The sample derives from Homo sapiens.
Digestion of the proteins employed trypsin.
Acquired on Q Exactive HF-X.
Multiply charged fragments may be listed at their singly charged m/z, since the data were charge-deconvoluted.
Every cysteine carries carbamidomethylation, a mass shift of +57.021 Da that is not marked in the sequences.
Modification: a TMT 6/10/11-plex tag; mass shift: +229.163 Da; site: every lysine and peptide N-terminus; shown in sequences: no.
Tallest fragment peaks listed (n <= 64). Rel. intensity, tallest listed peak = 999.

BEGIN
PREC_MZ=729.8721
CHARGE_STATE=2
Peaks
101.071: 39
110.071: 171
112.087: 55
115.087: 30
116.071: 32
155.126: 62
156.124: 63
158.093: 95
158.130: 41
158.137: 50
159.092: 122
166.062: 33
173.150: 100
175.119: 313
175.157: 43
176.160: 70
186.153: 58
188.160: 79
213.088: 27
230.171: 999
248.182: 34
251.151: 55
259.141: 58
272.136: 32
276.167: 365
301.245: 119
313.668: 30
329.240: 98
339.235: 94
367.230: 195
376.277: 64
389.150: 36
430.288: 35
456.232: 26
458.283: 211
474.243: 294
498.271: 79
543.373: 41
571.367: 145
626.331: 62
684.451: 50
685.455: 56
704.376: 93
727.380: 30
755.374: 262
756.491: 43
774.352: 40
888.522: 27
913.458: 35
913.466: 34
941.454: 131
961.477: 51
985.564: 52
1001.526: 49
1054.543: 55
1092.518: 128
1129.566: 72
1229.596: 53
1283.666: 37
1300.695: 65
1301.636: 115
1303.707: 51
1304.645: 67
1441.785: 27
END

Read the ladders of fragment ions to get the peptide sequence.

Given a precursor m/z of 729.8721 and a charge of 2+, the neutral mass equals 1457.730 Da.

y ladder (C-terminus first), start = water + proton (19.018):
y1 175.119: +156.101 = R
y2 276.167: +101.048 = T
y 704.376: +428.209 = an unread stretch
y 961.477: +257.101 = a gap that may be A + W, or C(+57.02) + P, or E + Q (this step gives no order)
y 1092.518: +131.041 = M
Spacing between the final y ion and MH+: 366.22 = H with the terminal +229.16

b series read N-terminus first; origin at a proton (1.007):
b1 367.230: +366.223 = H with the terminal +229.16
b2 498.271: +131.041 = M
b3 626.331: +128.060 = Q
b4 755.374: +129.043 = E
b5 941.454: +186.080 = W
b6 1054.543: +113.089 = L/I
From the last b ion up to MH+ less water: 386.18 = an unread stretch

Across the two ladders, b 1054.543 to the complement of y 276.167: 129.03 = E

Matched peptide: HMQEWLETR. Calculated mass: 1457.729 Da. These steps cannot tell L from I.

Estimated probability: 99%
Peak identities: cleaved tag at 230.171; y2 at 276.167; y1 at 175.119; b4 at 755.374; b1 at 367.230; immonium H at 110.071; b5 at 941.454; y8 at 1092.518; immonium W at 159.092; y1-NH3 at 158.093; a1 at 339.235; y5 at 704.376; b2 at 498.271; b3 at 626.331; y2-NH3 at 259.141; immonium R-NH3 at 112.087; b6 at 1054.543; y7 at 961.477; immonium Q at 101.071; internal MQE at 389.150; a5 at 913.458; a4 at 727.380